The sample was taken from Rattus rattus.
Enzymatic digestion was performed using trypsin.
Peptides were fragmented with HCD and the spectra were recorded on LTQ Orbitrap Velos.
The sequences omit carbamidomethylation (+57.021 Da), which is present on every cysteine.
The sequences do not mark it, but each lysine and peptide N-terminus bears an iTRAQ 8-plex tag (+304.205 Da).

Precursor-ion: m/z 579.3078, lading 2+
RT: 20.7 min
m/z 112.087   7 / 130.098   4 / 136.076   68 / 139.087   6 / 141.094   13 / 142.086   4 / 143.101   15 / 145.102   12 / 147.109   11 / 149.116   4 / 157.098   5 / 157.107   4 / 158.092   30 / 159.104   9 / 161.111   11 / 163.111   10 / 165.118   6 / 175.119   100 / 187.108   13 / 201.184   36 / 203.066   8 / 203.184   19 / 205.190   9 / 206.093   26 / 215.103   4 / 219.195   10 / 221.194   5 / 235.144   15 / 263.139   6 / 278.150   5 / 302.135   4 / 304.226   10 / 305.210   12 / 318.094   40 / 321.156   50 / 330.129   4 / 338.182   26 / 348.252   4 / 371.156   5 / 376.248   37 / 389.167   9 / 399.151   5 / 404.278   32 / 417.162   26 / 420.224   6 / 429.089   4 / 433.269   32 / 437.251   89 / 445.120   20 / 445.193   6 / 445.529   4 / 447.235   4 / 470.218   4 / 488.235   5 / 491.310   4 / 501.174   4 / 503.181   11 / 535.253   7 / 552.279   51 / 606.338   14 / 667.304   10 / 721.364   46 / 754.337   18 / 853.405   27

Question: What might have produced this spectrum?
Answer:
  VSDDVYR (0.99)

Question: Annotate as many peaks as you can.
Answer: 112.087: R-NH3 immonium, 136.076: Y immonium, 157.107: y1-H2O, 158.092: y1-NH3, 175.119: y1, 187.108: int. DV-CO, 203.066: int. SD, 215.103: int. DV, 235.144: int. VY-CO, 263.139: int. VY, 305.210: tag ion, 318.094: int. SDD, 321.156: y2-NH3, 330.129: int. DDV, 338.182: y2, 404.278: b1, 417.162: int. SDDV, 420.224: y3-NH3, 437.251: y3, 491.310: b2, 535.253: y4-NH3, 552.279: y4, 606.338: b3, 667.304: y5, 721.364: b4, 754.337: y6